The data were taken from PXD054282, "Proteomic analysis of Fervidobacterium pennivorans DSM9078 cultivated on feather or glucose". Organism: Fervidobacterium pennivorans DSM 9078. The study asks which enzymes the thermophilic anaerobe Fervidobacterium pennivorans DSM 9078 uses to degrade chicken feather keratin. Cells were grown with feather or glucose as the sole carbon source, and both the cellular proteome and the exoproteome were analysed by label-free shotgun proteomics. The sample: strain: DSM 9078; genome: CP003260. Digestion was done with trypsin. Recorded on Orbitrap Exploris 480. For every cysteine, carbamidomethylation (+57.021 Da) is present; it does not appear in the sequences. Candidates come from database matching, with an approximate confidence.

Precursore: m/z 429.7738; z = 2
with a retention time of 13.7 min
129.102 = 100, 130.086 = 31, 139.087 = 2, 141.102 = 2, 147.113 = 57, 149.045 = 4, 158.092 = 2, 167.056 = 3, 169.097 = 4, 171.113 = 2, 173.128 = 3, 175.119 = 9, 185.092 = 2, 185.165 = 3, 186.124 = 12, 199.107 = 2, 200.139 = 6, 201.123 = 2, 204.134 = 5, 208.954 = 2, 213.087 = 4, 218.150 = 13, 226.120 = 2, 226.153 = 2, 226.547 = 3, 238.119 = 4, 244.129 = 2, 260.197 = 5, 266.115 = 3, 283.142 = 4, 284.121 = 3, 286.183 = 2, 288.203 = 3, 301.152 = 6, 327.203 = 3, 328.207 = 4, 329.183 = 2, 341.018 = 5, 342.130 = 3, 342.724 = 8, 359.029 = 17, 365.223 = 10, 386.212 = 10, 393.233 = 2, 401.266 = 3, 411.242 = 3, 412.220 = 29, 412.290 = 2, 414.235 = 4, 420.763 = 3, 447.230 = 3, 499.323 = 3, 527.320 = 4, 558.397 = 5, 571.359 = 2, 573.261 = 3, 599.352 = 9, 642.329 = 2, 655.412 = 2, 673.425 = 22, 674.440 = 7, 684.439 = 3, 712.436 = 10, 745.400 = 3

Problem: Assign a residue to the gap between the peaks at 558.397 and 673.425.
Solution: The gap is 115.028, which matches aspartate (D), residue mass 115.027.

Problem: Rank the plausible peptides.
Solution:
1) GKDKGLIK (confidence 98%)

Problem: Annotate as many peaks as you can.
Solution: 129.102 [y1-H2O]; 147.113 [y1]; 130.086 [y1-NH3]; 412.220 [b4-NH3]; 673.425 [y6]; 186.124 [b2]; 712.436 [b7]; 599.352 [b6]; 301.152 [b3]; 558.397 [y5]; 260.197 [y2]; 283.142 [b3-H2O]; 414.235 [int DKGL]; 169.097 [b2-NH3]; 401.266 [y7²⁺]; 684.439 [a7]; 284.121 [b3-NH3]; 244.129 [int KD]; 171.113 [int GL]; 571.359 [a6]; 655.412 [y6-H2O]; 412.290 [y4-H2O]

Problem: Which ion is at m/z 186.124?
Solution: Ion: b2. m/z: 186.124. Corresponds to the first 2 residues (GK), charge 1+.

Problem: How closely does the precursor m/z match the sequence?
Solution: The calculated m/z comes out at 429.7740, for an error of -0.5 ppm.

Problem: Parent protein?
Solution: Polymerase with PALM domain, HD hydrolase domain and Zn ribbon (Ferpe_1517, H9UDJ2), residues 246 to 253.

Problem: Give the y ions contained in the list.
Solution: y1, y2, y5, y6 and y7.